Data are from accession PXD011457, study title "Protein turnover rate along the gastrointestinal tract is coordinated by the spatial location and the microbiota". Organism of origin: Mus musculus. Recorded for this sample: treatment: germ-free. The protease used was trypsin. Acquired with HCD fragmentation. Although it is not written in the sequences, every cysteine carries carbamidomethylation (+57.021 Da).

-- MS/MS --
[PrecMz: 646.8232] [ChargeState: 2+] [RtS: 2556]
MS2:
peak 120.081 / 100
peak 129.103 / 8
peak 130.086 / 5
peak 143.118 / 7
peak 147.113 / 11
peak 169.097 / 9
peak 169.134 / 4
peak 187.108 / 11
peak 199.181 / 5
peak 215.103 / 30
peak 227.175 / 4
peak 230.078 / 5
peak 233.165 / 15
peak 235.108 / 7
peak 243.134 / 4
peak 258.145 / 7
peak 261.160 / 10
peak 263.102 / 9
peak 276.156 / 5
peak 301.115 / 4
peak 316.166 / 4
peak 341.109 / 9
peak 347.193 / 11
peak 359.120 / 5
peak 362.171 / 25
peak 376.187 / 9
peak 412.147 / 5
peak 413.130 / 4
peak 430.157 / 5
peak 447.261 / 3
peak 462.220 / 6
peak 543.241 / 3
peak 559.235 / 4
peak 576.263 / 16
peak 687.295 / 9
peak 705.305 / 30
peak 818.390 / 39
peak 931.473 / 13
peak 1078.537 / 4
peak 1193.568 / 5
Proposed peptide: VDFLIENDAEK
Posterior probability: 0.99
Close rivals: -
PTMs: none
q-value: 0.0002
From protein: Harmonin (Ush1c, Q9ES64)
Order not shown by the fragments: none
Labelled peaks: 147.113 is y1 | 276.156 is y2 | 347.193 is y3 | 462.220 is y4 | 576.263 is y5 | 705.305 is y6 | 818.390 is y7 | 931.473 is y8 | 1078.537 is y9 | 1193.568 is y10 | 215.103 is b2 | 362.171 is b3 | 129.103 is y1-H2O | 130.086 is y1-NH3 | 258.145 is y2-H2O | 559.235 is y5-NH3 | 687.295 is y6-H2O | 187.108 is a2 | 199.181 is LI-CO internal | 227.175 is LI internal | 230.078 is ND internal | 233.165 is FL-CO internal | 235.108 is DF-CO internal | 243.134 is IE internal | 261.160 is FL internal | 263.102 is DF internal | 301.115 is NDA internal | 341.109 is END-H2O internal | 359.120 is END internal | 376.187 is DFL internal | 430.157 is ENDA internal | 120.081 is imm. F